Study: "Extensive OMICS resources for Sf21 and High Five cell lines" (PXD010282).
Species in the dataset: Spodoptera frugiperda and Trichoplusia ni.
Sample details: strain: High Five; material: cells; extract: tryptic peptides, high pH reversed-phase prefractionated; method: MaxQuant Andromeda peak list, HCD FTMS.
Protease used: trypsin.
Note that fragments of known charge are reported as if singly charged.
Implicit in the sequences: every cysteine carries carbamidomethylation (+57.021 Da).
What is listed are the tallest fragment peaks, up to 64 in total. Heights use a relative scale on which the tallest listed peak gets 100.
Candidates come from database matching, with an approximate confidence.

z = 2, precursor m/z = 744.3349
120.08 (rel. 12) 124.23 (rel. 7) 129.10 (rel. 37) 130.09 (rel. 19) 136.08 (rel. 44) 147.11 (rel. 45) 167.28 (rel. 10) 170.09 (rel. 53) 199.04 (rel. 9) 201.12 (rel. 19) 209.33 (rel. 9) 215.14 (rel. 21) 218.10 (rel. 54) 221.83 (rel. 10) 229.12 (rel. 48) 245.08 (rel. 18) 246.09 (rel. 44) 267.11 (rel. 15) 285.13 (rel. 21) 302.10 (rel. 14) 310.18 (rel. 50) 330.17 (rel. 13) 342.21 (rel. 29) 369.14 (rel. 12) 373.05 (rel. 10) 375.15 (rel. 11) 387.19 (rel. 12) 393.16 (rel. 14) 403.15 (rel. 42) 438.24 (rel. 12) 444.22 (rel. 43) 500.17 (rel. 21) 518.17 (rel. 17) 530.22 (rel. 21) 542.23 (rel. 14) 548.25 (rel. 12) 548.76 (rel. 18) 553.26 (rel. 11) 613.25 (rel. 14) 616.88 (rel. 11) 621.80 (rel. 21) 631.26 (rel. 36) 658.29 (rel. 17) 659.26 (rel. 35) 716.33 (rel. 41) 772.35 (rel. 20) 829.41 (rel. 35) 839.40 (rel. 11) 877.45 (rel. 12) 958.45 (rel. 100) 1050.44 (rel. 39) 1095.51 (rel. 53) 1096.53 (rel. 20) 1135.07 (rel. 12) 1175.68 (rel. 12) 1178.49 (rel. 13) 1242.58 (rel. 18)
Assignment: NMFHEIYDQYK, secure, 99%
PTMs: none | Molecular formula: C68H94N16O20S | Calculated mass: 1486.6551 Da | Precursor error: +0.1 ppm | Share of listed intensity explained: 60% | Bond coverage: 9 of 10 | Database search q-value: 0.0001 | Residues the ladder does not order: N1-M2
Assigned peaks: imm F 120.08 | y1-18 129.10 | y1-17 130.09 | imm Y 136.08 | y1 147.11 | a2 218.10 | b2 246.09 | int HE 267.11 | int FH 285.13 | y2 310.18 | b3-18 375.15 | b3 393.16 | y3 438.24 | b4 530.22 | y8(2+) 548.25 | y4 553.26 | y9(2+) 621.80 | a5 631.26 | b5 659.26 | y5 716.33 | b6 772.35 | y6 829.41 | y7 958.45 | b8 1050.44 | y8 1095.51 | b9 1178.49 | y9 1242.58